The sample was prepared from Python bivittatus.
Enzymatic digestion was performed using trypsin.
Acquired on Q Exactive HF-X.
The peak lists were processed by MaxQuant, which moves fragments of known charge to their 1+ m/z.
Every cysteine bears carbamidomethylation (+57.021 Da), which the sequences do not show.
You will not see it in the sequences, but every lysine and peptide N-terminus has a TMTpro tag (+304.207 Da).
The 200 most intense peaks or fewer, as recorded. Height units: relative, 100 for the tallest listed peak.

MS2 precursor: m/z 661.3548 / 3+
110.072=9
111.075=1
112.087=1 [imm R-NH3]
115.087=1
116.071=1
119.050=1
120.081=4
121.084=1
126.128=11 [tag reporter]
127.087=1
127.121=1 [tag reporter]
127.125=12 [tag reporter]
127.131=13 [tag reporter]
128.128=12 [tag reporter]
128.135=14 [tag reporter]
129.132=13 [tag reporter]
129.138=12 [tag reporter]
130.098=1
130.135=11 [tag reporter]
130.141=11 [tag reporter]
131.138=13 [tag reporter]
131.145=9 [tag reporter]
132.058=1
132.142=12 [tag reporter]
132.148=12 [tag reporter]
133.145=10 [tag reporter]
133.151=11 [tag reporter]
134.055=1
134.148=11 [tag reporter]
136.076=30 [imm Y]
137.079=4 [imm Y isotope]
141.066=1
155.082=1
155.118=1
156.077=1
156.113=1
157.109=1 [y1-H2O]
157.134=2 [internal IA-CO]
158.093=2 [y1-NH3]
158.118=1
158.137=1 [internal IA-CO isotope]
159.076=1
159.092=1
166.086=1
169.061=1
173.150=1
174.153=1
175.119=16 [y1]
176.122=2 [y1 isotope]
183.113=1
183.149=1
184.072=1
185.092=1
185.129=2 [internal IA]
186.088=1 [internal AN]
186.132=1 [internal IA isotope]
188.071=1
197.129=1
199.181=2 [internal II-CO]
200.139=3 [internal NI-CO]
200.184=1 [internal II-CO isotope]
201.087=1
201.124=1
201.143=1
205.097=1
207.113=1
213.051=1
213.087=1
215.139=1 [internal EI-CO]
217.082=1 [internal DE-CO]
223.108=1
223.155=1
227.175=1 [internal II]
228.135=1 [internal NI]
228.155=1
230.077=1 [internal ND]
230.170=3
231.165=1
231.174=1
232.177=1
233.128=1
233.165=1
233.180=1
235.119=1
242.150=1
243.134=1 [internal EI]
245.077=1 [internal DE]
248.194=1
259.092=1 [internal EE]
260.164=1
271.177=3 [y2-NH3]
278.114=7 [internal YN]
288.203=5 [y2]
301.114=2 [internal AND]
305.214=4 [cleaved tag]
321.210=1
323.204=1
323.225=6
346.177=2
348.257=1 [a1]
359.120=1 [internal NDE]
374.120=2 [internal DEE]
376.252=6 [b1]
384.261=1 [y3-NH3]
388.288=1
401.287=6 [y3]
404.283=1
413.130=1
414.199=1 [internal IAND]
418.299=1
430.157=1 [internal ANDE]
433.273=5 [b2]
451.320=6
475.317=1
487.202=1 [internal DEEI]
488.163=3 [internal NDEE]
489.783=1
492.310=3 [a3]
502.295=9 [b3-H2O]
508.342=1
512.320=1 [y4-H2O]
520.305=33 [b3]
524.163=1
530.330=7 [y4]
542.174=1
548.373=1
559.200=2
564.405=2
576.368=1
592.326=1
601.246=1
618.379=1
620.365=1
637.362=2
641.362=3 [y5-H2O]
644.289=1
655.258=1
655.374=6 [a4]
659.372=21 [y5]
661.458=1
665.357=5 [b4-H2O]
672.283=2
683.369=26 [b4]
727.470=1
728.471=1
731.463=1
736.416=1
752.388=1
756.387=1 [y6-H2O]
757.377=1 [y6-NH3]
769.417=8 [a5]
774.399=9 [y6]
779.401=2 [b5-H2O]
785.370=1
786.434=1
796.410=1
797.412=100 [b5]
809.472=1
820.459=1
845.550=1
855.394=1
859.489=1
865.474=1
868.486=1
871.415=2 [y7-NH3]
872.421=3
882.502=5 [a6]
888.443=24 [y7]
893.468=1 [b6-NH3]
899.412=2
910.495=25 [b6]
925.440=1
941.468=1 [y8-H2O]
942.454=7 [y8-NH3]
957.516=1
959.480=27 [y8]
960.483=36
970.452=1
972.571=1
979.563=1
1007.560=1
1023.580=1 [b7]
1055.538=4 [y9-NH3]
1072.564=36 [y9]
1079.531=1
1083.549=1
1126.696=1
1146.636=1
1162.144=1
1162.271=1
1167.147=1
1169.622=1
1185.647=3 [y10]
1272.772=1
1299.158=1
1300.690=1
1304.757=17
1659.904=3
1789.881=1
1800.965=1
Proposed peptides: {"AGSYNIIANDEEILR": 0.99}
Modified residues: only the fixed ones
Molecular formula: C80[13C]7H141N21[15N]2O29
Bonds covered: 14 of 14
Order not shown by the fragments: none